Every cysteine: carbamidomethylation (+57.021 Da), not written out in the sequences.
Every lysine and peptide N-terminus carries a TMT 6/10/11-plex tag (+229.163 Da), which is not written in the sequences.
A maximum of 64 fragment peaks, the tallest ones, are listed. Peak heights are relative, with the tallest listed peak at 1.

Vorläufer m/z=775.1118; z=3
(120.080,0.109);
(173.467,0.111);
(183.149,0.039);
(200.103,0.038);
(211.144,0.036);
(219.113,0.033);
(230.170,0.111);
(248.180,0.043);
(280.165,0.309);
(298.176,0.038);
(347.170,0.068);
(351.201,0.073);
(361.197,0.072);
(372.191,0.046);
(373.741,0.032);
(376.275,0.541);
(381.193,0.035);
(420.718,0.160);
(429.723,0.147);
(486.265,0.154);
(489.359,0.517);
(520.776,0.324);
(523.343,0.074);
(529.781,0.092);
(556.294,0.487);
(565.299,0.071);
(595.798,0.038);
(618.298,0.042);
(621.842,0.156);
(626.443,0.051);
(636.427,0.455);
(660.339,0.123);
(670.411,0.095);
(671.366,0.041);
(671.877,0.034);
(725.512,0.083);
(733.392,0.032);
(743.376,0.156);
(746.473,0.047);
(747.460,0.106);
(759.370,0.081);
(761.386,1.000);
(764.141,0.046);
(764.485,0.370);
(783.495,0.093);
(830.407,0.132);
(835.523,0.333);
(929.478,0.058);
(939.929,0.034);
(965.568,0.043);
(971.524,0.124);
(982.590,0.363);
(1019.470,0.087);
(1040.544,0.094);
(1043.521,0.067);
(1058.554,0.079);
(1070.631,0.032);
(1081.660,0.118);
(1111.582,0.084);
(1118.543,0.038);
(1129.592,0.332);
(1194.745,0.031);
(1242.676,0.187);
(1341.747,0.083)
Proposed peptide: TAEQ[+0.9840]TPLSALVFAQFIK
Confidence: 0.95
Formula: C103[13C]8H177N21[15N]2O30; Monoisotopic mass: 2322.3241 Da; Precursor error: -4.5 ppm; Intensity explained: 66%; Cleavages seen: 12 of 16; Source protein: aldehyde dehydrogenase (NAD(+)) (CTHT_0006570, G0RYG1); Residues: 283-299
Fragment matches: 120.08 = immonium F, 183.15 = int PL-CO, 200.10 = int AQ, 211.14 = int PL, 219.11 = int FA, 230.17 = whole tag, 280.17 = int PLS-H2O, 298.18 = int PLS, 347.17 = int FAQ, 376.28 = y1, 489.36 = y2, 636.43 = y3, 660.34 = b4, 733.39 = a5, 743.38 = b5-H2O, 746.47 = y4-H2O, 747.46 = y4-NH3, 761.39 = b5, 764.49 = y4, 835.52 = y5, 965.57 = y6-NH3, 971.52 = b7, 982.59 = y6, 1040.54 = b8-H2O, 1058.55 = b8, 1081.66 = y7, 1111.58 = b9-H2O, 1129.59 = b9, 1194.75 = y8, 1242.68 = b10, 1341.75 = b11

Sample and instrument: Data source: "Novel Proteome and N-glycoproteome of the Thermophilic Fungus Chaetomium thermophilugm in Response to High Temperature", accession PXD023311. Sample species: Thermochaetoides thermophila. Sample details: strain: CGMCC 3.17990; material: mycelium; medium: CCM medium; time: 3 days growth; temperature: 30, 50 and 55 °C mixed in one TMT set; fraction: 17. Peptides were generated by digestion with trypsin. The instrument was Q Exactive Plus, and the fragmentation method was HCD.